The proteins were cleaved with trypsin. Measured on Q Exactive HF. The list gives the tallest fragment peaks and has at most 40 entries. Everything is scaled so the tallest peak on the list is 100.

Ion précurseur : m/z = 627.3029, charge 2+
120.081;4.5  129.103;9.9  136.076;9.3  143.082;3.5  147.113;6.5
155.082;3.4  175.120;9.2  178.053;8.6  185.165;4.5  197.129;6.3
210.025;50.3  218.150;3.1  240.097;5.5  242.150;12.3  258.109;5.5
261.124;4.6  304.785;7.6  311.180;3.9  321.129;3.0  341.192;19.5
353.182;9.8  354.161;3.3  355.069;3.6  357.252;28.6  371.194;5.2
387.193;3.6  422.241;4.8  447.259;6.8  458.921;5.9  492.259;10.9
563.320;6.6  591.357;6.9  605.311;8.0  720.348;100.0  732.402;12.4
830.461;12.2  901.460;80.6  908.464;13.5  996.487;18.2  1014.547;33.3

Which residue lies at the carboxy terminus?
It is arginine (R).

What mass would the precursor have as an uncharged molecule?
1252.591 Da, obtained as 2 × (m/z − 1.00728).

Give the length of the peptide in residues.
A total of 10 residues.

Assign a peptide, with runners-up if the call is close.
  QELYPMPYGR | 99%

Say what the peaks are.
720.35 y6, 996.49 y8, 492.26 y4, 353.18 b3-H2O, 136.08 Y immonium, 175.12 y1, 240.10 b2-H2O, 258.11 b2, 371.19 b3, 354.16 b3-NH3

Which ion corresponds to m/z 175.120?
It is y1 at m/z 175.120: the last residue (R), charge 1+.